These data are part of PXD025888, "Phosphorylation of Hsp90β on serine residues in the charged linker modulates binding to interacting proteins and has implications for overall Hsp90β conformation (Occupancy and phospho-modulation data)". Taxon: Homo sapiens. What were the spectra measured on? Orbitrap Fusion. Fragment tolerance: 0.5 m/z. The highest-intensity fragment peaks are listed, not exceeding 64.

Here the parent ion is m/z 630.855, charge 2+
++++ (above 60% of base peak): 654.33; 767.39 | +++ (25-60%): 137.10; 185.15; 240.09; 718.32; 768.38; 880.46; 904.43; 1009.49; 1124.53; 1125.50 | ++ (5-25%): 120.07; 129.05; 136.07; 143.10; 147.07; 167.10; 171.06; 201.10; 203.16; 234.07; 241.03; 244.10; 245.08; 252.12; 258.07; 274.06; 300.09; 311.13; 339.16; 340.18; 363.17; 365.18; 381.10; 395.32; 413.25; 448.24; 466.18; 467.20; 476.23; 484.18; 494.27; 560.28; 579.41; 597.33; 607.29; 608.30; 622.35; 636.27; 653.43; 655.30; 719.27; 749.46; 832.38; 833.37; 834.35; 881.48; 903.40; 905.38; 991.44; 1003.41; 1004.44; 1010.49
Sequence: K[+8.0142]DEILGIANNR[+10.0083]
Match probability: 99%
Chemical formula: C40[13C]12H91N11[15N]6O18
Monoisotopic mass: 1259.6953 Da
Intensity explained: 56%
Bonds covered: 9 of 10
Protein: Fermitin family homolog 3 (FERMT3, Q86UX7)
Residues: 567-577
Measured neutral mass: 1259.695 Da
What each peak is: 185.15 = y1, 413.25 = y3, 484.18 = y4, 597.33 = y5, 654.33 = y6, 767.39 = y7, 880.46 = y8, 1009.49 = y9, 1124.53 = y10, 252.12 = b2, 381.10 = b3, 494.27 = b4, 607.29 = b5, 167.10 = y1-H2O, 991.44 = y9-H2O, 234.07 = b2-H2O, 363.17 = b3-H2O, 476.23 = b4-H2O, 466.18 = a4 or y4-H2O, 655.30 = y6 isotope, 768.38 = y7 isotope, 881.48 = y8 isotope, 1010.49 = y9 isotope, 1125.50 = y10 isotope